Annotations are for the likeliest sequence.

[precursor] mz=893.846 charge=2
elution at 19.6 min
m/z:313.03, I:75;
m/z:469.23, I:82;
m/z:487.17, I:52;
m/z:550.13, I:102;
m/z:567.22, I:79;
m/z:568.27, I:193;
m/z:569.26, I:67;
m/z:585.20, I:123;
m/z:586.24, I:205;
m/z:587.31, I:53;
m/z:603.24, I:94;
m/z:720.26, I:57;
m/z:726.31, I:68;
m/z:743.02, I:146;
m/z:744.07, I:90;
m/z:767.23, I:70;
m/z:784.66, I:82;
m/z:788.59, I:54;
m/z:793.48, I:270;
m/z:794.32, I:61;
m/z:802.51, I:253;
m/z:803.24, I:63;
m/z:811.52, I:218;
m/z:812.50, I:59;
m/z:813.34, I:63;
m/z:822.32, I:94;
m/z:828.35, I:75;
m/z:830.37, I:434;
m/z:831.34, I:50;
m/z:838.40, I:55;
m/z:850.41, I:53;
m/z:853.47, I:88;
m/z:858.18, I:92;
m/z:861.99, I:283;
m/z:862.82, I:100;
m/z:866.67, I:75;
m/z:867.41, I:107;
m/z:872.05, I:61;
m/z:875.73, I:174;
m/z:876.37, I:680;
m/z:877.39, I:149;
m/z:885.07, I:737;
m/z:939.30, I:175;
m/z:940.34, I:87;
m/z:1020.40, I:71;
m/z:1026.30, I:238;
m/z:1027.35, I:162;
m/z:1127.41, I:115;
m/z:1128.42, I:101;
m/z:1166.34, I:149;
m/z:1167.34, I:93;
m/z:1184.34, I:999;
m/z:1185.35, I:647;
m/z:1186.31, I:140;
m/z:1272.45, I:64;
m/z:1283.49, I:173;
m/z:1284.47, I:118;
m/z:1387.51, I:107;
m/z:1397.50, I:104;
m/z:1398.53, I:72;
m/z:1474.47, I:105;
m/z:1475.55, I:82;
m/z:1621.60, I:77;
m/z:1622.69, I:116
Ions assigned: 313.03 [y2]; 487.17 [b6-NH3]; 585.20 [b7-H2O]; 586.24 [b7-NH3]; 587.31 [b7-NH3 M+1]; 603.24 [b7]; 743.02 [y14++]; 767.23 [y6]; 793.48 [y15++]; 811.52 [b17++]; 822.32 [y16++]; 830.37 [b10-H2O]; 885.07 [p-H2O++]; 939.30 [y8]; 940.34 [y8 M+1]; 1020.40 [b12]; 1026.30 [y9]; 1027.35 [y9 M+1]; 1127.41 [y10]; 1128.42 [y10 M+1]; 1166.34 [y11-H2O]; 1167.34 [y11-H2O M+1]; 1184.34 [y11]; 1185.35 [y11 M+1]; 1272.45 [b14]; 1283.49 [y12]; 1284.47 [y12 M+1]; 1387.51 [b15]; 1397.50 [y13]; 1398.53 [y13 M+1]; 1474.47 [b16]; 1475.55 [b16 M+1]; 1621.60 [b17]
Putative IDs:
1. GSGTSNVGTSGDHDDSFM[Oxidation] [99%]
Modified residues: oxidation on M18
Elemental formula: C69H103N21O33S
Calculated mass: 1785.6748 Da
Explained intensity: 63%
Bond coverage: 14 of 17
Precursor neutral mass: 1785.677 Da
Specificity: one end was not made by the enzyme
Order not shown by the fragments: G1-S2, G11-D12, H13-D14

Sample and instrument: Acquired on Orbitrap Fusion ETD with CID. Fragment masses are of low resolution, good to about 0.5 m/z. No biological sample was used; the peptides were synthesised.